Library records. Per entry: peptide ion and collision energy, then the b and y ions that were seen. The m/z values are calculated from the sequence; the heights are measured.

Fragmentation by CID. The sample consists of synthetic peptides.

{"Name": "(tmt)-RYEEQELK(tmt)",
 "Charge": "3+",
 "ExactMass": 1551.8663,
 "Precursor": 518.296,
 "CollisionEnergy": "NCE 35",
 "peaks": [[188.642,20,"y1(2+)"],[193.639,50,"b1(2+)"],[245.184,30,"y2(2+)"],[275.171,40,"b2(2+)"],[339.692,390,"b3(2+)"],[376.276,1000,"y1"],[386.271,50,"b1"],[404.214,710,"b4(2+)"],[468.243,490,"b5(2+)"],[489.360,1000,"y2"],[502.777,140,"y6(2+)"],[532.764,870,"b6(2+)"],[549.335,10,"b2"],[589.306,200,"b7(2+)"],[618.402,410,"y3"],[678.377,50,"b3"],[746.461,300,"y4"],[807.420,90,"b4"],[875.504,120,"y5"],[935.478,40,"b5"],[1004.546,20,"y6"],[1064.521,90,"b6"],[1167.609,20,"y7"],[1177.605,40,"b7"]]}

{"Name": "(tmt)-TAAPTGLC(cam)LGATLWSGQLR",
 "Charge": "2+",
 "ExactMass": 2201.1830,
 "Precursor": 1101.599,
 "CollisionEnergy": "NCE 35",
 "peaks": [[331.218,70,"b1"],[402.255,270,"b2"],[473.283,530,"y4"],[560.315,100,"y5"],[570.345,20,"b4"],[671.393,80,"b5"],[728.414,120,"b6"],[737.895,20,"y13(2+)"],[746.394,190,"y6"],[766.406,40,"y14(2+)"],[841.498,180,"b7"],[859.478,110,"y7"],[865.456,70,"y16(2+)"],[900.975,40,"y17(2+)"],[960.526,170,"y8"],[1001.529,170,"b8"],[1031.563,100,"y9"],[1088.585,180,"y10"],[1114.613,60,"b9"],[1171.634,90,"b10"],[1201.669,180,"y11"],[1242.671,100,"b11"],[1343.719,100,"b12"],[1361.699,340,"y12"],[1456.803,90,"b13"],[1474.783,80,"y13"],[1531.805,150,"y14"],[1632.853,60,"y15"],[1642.882,60,"b14"],[1729.905,1000,"y16"],[1800.943,170,"y17"],[1871.980,120,"y18"],[1914.995,10,"b17"]]}

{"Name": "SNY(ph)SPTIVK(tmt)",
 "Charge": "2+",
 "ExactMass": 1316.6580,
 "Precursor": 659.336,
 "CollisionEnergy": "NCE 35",
 "peaks": [[202.082,20,"b2"],[345.242,80,"y4(2+)"],[376.276,570,"y1"],[393.768,50,"y5(2+)"],[437.284,20,"y6(2+)"],[445.112,230,"b3"],[475.344,1000,"y2"],[532.144,380,"b4"],[558.799,30,"y7(2+)"],[588.428,190,"y3"],[615.820,60,"y8(2+)"],[629.197,100,"b5"],[689.476,60,"y4"],[730.244,70,"b6"],[786.529,730,"y5"],[843.328,430,"b7"],[873.561,290,"y6"],[942.397,230,"b8"],[1116.590,70,"y7"]]}

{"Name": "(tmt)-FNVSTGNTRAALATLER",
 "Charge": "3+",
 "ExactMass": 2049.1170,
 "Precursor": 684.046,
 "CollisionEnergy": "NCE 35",
 "peaks": [[377.239,70,"b1"],[417.246,20,"y3"],[491.282,80,"b2"],[500.799,20,"y9(2+)"],[518.293,60,"y4"],[551.322,50,"y10(2+)"],[589.330,160,"y5"],[590.350,150,"b3"],[603.825,190,"b9(2+)"],[608.344,20,"y11(2+)"],[636.855,30,"y12(2+)"],[639.344,30,"b10(2+)"],[677.382,50,"b4"],[702.414,100,"y6"],[730.894,190,"y14(2+)"],[766.923,210,"b13(2+)"],[773.452,150,"y7"],[778.430,60,"b5"],[780.429,60,"y15(2+)"],[817.447,360,"b14(2+)"],[835.451,50,"b6"],[837.450,240,"y16(2+)"],[844.489,220,"y8"],[873.989,260,"b15(2+)"],[938.510,1000,"b16(2+)"],[949.494,160,"b7"],[1050.542,20,"b8"]]}

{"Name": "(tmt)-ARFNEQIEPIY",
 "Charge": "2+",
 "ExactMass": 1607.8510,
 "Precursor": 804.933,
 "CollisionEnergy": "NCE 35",
 "peaks": [[295.165,20,"y2"],[392.218,50,"y3"],[424.235,10,"b5(2+)"],[488.264,40,"b6(2+)"],[544.806,60,"b7(2+)"],[609.327,160,"b8(2+)"],[657.854,260,"b9(2+)"],[714.396,1000,"b10(2+)"],[718.420,10,"b4"],[847.462,20,"b5"],[975.521,30,"b6"],[1088.605,60,"b7"],[1217.648,220,"b8"]]}

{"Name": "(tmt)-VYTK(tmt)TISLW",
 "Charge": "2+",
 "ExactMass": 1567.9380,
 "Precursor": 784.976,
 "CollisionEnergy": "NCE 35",
 "peaks": [[329.239,100,"b1"],[475.807,100,"b4(2+)"],[492.302,50,"b2"],[526.331,320,"b5(2+)"],[582.873,570,"b6(2+)"],[593.350,30,"b3"],[619.345,10,"y5"],[626.389,1000,"b7(2+)"],[682.931,370,"b8(2+)"],[950.608,20,"b4"],[976.603,40,"y6"],[1051.655,30,"b5"],[1077.651,60,"y7"],[1164.739,30,"b6"],[1240.714,160,"y8"],[1251.771,20,"b7"]]}

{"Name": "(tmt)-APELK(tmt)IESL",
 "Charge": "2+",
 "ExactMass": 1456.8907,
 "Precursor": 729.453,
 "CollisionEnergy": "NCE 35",
 "peaks": [[301.207,300,"b1"],[499.326,310,"b5(2+)"],[527.303,150,"b3"],[555.868,260,"b6(2+)"],[579.353,120,"y8(2+)"],[620.389,1000,"b7(2+)"],[640.387,40,"b4"],[663.905,270,"b8(2+)"],[818.518,80,"y5"],[931.603,160,"y6"],[1060.645,20,"y7"],[1157.698,860,"y8"]]}

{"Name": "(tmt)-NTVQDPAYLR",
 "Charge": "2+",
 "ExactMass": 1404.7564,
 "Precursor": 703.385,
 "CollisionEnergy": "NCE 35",
 "peaks": [[344.213,20,"b1"],[445.261,40,"b2"],[544.329,40,"b3"],[619.356,1000,"y5"],[672.388,50,"b4"],[787.415,910,"b5"],[862.442,20,"y7"],[955.505,30,"b7"],[961.510,20,"y8"],[1062.558,20,"y9"],[1118.568,20,"b8"],[1231.652,10,"b9"]]}